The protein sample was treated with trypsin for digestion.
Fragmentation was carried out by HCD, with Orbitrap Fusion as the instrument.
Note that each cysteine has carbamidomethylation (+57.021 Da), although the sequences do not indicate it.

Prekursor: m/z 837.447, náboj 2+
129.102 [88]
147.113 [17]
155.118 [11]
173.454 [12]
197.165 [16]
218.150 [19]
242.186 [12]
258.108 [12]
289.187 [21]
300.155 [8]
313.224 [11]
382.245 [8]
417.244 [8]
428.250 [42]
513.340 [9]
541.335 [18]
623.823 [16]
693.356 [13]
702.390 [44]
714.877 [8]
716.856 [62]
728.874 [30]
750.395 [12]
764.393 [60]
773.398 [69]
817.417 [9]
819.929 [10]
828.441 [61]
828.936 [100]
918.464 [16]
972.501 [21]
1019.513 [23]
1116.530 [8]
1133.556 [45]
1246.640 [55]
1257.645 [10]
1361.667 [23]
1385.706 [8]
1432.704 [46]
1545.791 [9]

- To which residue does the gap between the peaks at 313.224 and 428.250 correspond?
  They sit 115.026 apart, and that matches aspartate (D) (residue mass 115.027).

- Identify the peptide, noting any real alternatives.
    KIADLNTTDREQAAK [0.99]

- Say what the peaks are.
  129.10 [y1-H2O]; 147.11 [y1]; 218.15 [y2]; 242.19 [b2]; 258.11 [EQ internal]; 289.19 [y3]; 300.16 [IAD internal]; 313.22 [b3]; 417.24 [y4]; 428.25 [b4]; 513.34 [a5]; 541.34 [b5]; 623.82 [y11++]; 693.36 [b12++]; 702.39 [y6]; 716.86 [y13++]; 728.87 [b13++]; 764.39 [b14++]; 773.40 [y14++]; 817.42 [y7]; 828.44 [p-H2O++]; 828.94 [p-NH3++]; 918.46 [y8]; 972.50 [b9]; 1019.51 [y9]; 1116.53 [y10-NH3]; 1133.56 [y10]; 1246.64 [y11]; 1257.65 [b11]; 1361.67 [y12]; 1385.71 [b12]; 1432.70 [y13]; 1545.79 [y14]

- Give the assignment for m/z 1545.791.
  The peak at m/z 1545.791 is assigned to y14, which represents the last 14 residues (IADLNTTDREQAAK), charge 1+.

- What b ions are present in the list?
  b2, b3, b4, b5, b9, b11, b12, b13 and b14.